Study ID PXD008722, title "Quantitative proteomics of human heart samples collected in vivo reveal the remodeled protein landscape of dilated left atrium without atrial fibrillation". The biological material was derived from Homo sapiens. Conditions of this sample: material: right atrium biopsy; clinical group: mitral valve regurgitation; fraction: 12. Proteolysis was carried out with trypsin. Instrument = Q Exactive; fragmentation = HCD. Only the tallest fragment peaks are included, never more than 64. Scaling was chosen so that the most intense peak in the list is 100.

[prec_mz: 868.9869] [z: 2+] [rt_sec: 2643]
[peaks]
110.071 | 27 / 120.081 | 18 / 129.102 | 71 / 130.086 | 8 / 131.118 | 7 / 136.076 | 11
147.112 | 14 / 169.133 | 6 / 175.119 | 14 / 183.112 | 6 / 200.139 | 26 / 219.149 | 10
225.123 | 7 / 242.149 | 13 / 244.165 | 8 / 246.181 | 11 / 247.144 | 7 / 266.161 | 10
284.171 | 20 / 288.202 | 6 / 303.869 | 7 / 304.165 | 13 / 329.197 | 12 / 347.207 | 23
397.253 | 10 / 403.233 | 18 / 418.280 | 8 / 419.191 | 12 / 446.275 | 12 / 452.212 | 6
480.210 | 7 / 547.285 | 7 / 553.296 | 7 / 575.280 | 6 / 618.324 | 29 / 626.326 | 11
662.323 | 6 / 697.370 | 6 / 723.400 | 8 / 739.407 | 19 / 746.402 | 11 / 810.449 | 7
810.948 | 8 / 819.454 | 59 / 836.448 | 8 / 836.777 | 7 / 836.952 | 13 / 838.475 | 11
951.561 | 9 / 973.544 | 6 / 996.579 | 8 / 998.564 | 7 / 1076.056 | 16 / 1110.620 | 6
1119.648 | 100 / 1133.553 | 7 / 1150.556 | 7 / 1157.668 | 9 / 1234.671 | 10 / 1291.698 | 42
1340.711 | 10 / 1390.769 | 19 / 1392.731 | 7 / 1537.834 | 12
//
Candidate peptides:
* AKFVGDPALVLNDIHK	very high
Modified residues: none; Chemical formula: C80H129N21O22; Precursor error: -1.6 ppm; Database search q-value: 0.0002; Measured neutral mass: 1735.959 Da
Fragment ions:
y1 +K: 147.112
y2 +H: 284.171
y3 +I: 397.253
y5 +ND: 626.326
y6 +L: 739.407
y7 +V: 838.475
y8 +L: 951.561
y10 +PA: 1119.648
y11 +D: 1234.671
y12 +G: 1291.698
y13 +V: 1390.769
y14 +F: 1537.834
b2 +AK: 200.139
b3 +F: 347.207
b4 +V: 446.275
b6 +GD: 618.324
b10: 998.564
b13 +LND: 1340.711
y1-H2O: 129.102
y1-NH3: 130.086
y2-H2O: 266.161
b2-NH3: 183.112
b3-H2O: 329.197
b7-H2O: 697.370
a4: 418.280
internal FV-CO: 219.149
internal FV: 247.144
internal FVG: 304.165
internal FVGD: 419.191
imm. H: 110.071
imm. F: 120.081